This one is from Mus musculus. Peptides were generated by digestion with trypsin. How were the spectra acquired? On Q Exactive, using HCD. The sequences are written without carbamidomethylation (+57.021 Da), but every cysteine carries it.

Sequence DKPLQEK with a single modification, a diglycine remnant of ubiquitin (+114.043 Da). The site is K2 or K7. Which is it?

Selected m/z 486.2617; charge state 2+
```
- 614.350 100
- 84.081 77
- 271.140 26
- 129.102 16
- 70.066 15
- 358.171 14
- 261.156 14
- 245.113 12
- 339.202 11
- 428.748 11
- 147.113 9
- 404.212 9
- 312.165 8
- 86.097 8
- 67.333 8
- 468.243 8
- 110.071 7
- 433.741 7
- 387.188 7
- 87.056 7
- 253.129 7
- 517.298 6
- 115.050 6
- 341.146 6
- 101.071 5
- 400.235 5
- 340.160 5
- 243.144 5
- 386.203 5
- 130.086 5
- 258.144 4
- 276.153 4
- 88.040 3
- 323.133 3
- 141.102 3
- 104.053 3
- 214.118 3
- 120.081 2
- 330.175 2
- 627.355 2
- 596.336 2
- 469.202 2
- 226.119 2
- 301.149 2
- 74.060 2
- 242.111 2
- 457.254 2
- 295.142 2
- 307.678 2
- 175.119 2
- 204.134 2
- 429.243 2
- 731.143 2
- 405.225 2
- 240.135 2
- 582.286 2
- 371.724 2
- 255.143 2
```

Judged by y1 at 147.113, b2 at 358.171 and y5 at 614.350, the fit is to K2 and not to K7. Site assignment: K2 (DK(gg)PLQEK).

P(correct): 0.99
Peak assignments: 70.066 (immonium P); 84.081 (immonium K-NH3); 86.097 (immonium L/I); 88.040 (a1); 101.071 (immonium Q); 129.102 (y1-H2O); 130.086 (y1-NH3); 147.113 (y1); 258.144 (y2-H2O); 276.153 (y2); 307.678 (y5++); 330.175 (a2); 339.202 (internal-PLQ); 340.160 (b2-H2O); 341.146 (b2-NH3); 358.171 (b2); 386.203 (y3-H2O); 387.188 (y3-NH3); 404.212 (y3); 428.748 (y6++); 468.243 (internal-PLQE); 517.298 (y4); 596.336 (y5-H2O); 614.350 (y5)